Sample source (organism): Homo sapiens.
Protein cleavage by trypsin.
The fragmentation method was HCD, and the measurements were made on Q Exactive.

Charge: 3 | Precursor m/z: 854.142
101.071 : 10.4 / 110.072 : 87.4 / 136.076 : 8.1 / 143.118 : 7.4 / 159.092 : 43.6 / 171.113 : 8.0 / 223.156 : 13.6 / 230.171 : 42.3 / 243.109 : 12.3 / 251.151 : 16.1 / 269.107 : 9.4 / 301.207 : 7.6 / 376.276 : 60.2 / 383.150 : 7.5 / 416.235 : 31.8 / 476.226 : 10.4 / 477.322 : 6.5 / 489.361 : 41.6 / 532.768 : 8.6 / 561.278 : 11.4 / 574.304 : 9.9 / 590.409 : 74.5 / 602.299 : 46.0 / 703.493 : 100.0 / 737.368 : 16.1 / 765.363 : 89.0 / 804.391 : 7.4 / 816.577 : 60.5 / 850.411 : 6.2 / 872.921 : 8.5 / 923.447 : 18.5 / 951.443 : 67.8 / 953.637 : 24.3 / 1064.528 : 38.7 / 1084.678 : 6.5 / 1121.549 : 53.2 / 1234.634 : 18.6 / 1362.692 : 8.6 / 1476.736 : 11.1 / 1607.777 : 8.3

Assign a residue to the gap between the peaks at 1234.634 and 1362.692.
The residue matching the gap of 128.058 is glutamine (Q), residue mass 128.059.

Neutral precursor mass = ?
The expression (m/z − 1.00728) × 3 evaluates to 2559.404 Da.

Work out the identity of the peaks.
y4 at 703.493 | b5 at 765.363 | immonium H at 110.072 | y3 at 590.409 | b6 at 951.443 | y5 at 816.577 | y1 at 376.276 | b8 at 1121.549 | b4 at 602.299 | immonium W at 159.092 | whole tag at 230.171 | y2 at 489.361 | b7 at 1064.528 | b2 at 416.235 | y6 at 953.637 | b9 at 1234.634 | a6 at 923.447 | a5 at 737.368 | internal HL at 251.151 | internal HL-CO at 223.156 | internal QN at 243.109 | b11 at 1476.736 | immonium Q at 101.071 | a4 at 574.304 | internal MH at 269.107 | b10 at 1362.692 | b13 2+ at 872.921 | b12 at 1607.777 | immonium Y at 136.076 | internal LG at 171.113 | b1 at 301.207 | internal NMH at 383.150 | internal LG-CO at 143.118 | y7 at 1084.678 | y6 2+ at 477.322

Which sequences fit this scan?
(tmt)-ADGEYWLGLQNMHLLTLK(tmt)
P(correct): 99%

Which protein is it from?
Microfibril-associated glycoprotein 4 (MFAP4, P55083), residues 106 to 123.

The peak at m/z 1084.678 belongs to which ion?
The ion y7 gives the peak at m/z 1084.678; it corresponds to the last 7 residues (MHLLTLK), charge 1+.

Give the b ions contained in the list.
b1, b2, b4, b5, b6, b7, b8, b9, b10, b11, b12 and b13.

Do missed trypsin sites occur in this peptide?
No missed cleavages.